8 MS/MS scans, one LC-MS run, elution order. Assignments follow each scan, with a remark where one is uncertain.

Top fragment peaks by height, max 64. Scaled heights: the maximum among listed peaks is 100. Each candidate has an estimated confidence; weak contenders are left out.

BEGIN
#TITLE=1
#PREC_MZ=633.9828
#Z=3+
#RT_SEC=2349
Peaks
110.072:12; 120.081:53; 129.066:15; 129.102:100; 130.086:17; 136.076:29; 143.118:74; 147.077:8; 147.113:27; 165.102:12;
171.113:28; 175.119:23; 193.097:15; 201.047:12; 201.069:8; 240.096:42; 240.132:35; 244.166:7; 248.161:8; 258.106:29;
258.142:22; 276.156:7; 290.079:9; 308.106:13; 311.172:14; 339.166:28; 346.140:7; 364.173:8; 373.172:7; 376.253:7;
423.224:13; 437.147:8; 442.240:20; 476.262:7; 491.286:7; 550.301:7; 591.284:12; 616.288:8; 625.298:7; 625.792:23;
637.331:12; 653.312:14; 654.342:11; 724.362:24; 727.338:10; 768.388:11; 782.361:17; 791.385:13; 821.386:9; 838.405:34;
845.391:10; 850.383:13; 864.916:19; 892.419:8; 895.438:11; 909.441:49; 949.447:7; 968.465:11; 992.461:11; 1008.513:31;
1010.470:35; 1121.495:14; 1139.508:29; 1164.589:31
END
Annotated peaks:
mz,ion
129.10,y1-H2O
143.12,a2
120.08,imm. F
1164.59,y10
136.08,imm. Y
171.11,b2
147.11,y1
864.92,y14++
130.09,y1-NH3
791.39,y13++
768.39,y6
654.34,y5
968.47,y8
437.15,FC[+57.0215]E internal
248.16,y2
376.25,y3
491.29,y4
Interpretation: AVFC[+57.0215]EKPVAENYDKTK with an M+1 precursor - 0.99

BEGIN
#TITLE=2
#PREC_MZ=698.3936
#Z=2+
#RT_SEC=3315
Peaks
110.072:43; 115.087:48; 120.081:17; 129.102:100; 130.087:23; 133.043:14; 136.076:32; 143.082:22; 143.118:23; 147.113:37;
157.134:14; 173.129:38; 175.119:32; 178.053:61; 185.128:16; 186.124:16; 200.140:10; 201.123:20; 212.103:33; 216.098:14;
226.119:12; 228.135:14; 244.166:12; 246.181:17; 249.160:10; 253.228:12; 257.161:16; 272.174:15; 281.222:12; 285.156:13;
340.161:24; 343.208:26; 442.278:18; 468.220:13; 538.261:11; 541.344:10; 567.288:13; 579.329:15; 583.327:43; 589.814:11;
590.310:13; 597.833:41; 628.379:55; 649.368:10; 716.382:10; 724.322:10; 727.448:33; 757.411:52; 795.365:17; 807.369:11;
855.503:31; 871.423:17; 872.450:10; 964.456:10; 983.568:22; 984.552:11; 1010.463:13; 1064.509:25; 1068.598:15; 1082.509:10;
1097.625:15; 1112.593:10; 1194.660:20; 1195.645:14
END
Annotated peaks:
mz,ion
628.38,y6
597.83,y11++
173.13,a2
727.45,y7
175.12,y1
855.50,y8
343.21,y3
340.16,PNQ internal
983.57,y9
1194.66,y11
201.12,b2
442.28,y4
272.17,y2
468.22,PNQQ internal
567.29,PNQQV internal
541.34,y5
Interpretation: SIPNQQVSVVAPR with an M+1 precursor - 0.99

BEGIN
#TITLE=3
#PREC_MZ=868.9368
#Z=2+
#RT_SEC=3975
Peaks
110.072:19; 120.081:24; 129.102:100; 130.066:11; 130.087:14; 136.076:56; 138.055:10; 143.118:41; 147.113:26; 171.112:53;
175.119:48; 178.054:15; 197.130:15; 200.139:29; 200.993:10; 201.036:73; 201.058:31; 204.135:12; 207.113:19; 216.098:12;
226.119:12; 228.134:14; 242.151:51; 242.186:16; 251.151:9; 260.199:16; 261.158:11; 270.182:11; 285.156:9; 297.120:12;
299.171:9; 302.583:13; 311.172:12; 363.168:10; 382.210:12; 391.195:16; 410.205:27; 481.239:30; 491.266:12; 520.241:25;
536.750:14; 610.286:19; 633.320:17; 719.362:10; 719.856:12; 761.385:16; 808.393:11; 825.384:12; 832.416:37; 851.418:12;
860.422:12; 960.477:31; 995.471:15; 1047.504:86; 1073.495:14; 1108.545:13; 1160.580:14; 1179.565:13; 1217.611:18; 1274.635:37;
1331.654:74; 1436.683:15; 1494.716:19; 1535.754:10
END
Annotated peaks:
mz,ion
1047.50,y9
1331.65,y13
136.08,imm. Y
171.11,b2
242.15,b3
175.12,y1
143.12,a2
832.42,y7
1274.64,y12
960.48,y8
520.24,y4
1494.72,y14
1217.61,y11
633.32,y5
761.39,y6
391.20,y3
228.13,GGI internal
1160.58,y10
216.10,SQ internal
285.16,GGGI internal
Interpretation: AVAYGGGISQAQIETDR with an M+1 precursor - 0.99

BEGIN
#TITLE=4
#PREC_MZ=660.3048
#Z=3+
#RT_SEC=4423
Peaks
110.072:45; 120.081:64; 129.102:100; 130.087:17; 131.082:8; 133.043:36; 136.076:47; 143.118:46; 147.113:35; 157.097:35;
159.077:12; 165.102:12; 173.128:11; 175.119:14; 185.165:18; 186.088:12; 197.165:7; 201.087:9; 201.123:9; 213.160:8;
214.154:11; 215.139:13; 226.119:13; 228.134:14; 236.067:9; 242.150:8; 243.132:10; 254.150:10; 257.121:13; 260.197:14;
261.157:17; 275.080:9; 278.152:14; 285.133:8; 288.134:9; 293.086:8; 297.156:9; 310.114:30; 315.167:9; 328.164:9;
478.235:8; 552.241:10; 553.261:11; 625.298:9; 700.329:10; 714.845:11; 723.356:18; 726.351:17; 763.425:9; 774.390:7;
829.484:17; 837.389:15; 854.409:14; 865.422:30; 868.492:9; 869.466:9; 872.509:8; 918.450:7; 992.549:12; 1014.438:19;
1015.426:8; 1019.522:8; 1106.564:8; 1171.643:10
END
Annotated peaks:
mz,ion
129.10,y1-H2O
120.08,imm. F
136.08,imm. Y
110.07,imm. H
147.11,y1
310.11,b2
130.09,y1-NH3
261.16,y2
837.39,y6
553.26,y4
552.24,b4
700.33,y5
131.08,y2++
Interpretation: DH[+57.0215]IEIAENYHFYENK - 0.35; else [+57.0215]-DHIEIAENYHFYENK - 0.25; else D[+57.0215]HIEIAENYHFYENK - 0.10; else other - 0.30
These differ only in where the modification sits.

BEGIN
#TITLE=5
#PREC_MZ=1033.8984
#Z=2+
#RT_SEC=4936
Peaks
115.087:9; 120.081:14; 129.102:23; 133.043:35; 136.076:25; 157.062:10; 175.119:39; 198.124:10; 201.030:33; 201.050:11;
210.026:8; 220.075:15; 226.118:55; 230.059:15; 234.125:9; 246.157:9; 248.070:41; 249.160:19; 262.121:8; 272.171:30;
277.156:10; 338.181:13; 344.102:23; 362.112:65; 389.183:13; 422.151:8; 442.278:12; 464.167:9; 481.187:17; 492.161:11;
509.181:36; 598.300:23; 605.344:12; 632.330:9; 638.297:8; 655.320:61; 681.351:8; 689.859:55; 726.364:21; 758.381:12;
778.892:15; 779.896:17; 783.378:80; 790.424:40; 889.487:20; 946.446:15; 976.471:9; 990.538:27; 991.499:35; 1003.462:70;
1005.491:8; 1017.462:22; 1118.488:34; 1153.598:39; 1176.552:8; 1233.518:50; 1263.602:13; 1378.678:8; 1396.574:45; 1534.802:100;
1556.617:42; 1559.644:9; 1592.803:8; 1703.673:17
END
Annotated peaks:
mz,ion
783.38,y7
1003.46,y9
362.11,b3
655.32,y5
226.12,AGP internal
1233.52,y11
1396.57,y12
1556.62,y13
248.07,b2
175.12,y1
509.18,b4
133.04,a1
1118.49,y10
136.08,imm. Y
598.30,y4
344.10,b3-H2O
726.36,y6
481.19,a4
1703.67,y14
220.08,a2
230.06,b2-H2O
946.45,y8
120.08,imm. F
338.18,y2
389.18,AGPY internal
422.15,NFC[+57.0215] internal
638.30,y5-NH3
Interpretation: C[+57.0215]SNFC[+57.0215]YDDGYGAGPYYR with an M+2 precursor - 0.99

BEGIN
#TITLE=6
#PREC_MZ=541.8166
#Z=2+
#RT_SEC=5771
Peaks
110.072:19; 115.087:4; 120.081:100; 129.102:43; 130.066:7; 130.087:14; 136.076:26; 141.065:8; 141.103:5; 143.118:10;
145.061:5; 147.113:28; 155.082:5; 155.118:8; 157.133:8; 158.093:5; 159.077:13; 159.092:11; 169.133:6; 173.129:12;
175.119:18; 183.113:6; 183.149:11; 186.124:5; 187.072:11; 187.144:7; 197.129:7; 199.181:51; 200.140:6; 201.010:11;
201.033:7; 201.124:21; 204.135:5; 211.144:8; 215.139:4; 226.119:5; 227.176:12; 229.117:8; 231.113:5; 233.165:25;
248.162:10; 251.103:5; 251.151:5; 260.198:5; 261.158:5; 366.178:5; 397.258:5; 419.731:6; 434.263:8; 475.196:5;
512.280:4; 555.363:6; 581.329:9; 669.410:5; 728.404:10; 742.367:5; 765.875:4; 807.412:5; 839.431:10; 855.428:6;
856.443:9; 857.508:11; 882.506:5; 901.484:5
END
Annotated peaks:
mz,ion
120.08,imm. F
199.18,a2
129.10,y1-H2O
147.11,y1
130.09,y1-NH3
227.18,b2
248.16,y2
728.40,y6
839.43,y7-NH3
856.44,y7
581.33,y5
434.26,y4
419.73,y7-H2O++
Interpretation: LLQFFSVTK - 0.75; else other - 0.25

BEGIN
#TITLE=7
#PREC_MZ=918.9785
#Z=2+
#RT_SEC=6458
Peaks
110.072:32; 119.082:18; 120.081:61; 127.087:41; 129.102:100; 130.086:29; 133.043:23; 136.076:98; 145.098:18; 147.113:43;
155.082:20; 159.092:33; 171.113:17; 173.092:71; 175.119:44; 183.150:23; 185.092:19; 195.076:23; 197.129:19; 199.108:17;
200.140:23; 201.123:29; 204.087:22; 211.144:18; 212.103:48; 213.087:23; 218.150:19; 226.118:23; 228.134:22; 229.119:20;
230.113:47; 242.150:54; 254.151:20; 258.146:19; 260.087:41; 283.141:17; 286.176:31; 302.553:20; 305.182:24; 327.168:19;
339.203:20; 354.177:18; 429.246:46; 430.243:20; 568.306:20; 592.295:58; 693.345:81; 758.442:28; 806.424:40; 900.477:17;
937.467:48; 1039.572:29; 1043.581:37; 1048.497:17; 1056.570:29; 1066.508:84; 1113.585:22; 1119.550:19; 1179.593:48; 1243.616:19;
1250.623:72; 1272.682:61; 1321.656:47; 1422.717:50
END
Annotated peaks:
mz,ion
129.10,y1-H2O
1066.51,y10
693.35,y7
1250.62,y12
173.09,b2
592.30,y6
1422.72,y14
1179.59,y11
937.47,y9
1321.66,y13
147.11,y1
806.42,y8
286.18,b3
130.09,y1-NH3
201.12,y2-NH3
305.18,y3
200.14,y2-H2O
568.31,b6-H2O
155.08,b2-H2O
218.15,y2
145.10,a2
1048.50,y10-H2O
Interpretation: TAIQTAAIEMLTGTESAK with an M+1 precursor - 0.99

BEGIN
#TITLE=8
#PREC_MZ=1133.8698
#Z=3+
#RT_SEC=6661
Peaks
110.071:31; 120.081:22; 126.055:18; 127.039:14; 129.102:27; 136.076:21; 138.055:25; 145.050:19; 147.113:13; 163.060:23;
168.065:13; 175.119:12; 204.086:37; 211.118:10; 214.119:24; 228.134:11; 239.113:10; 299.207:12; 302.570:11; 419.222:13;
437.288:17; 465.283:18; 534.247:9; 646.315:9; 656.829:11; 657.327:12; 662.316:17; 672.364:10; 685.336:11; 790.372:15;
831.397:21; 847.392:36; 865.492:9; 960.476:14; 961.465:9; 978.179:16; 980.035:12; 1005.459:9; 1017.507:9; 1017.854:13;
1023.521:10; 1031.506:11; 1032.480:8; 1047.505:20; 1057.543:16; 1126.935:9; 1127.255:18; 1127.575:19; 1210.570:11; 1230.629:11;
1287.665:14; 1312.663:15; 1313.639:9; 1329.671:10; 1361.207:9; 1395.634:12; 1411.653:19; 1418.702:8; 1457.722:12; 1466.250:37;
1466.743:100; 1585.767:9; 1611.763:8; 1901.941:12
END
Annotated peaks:
mz,ion
847.39,y10
129.10,y1-H2O
214.12,b3
120.08,imm. F
136.08,imm. Y
1047.51,y12
1411.65,y16
662.32,y7
790.37,y9
960.48,y11
147.11,y1
419.22,y4
1210.57,y13
228.13,LGG internal
534.25,y5
1005.46,b11
1611.76,y18
Interpretation: AAAISDNSFGAGEAN[+0.9840]LQGLSLGSGYSLGGAGADGQSK - 0.65; else AAAISDNSFGAGEANLQ[+0.9840]GLSLGSGYSLGGAGADGQSK - 0.15; else AAAISDN[+0.9840]SFGAGEANLQGLSLGSGYSLGGAGADGQSK - 0.05; else other - 0.15

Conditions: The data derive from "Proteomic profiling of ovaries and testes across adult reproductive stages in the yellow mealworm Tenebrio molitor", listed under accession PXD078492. Taxon: Tenebrio molitor. Gonad proteins digested to peptides; EASY-nLC 1200 with C18 trap and 15 cm analytical column, 120-min gradient, Q Exactive HF, data-dependent acquisition. Recorded for this sample: material: ovary; time: 1 days post-eclosion. The proteins were cleaved with trypsin. Peptides were fragmented with HCD and the spectra were recorded on Q Exactive HF.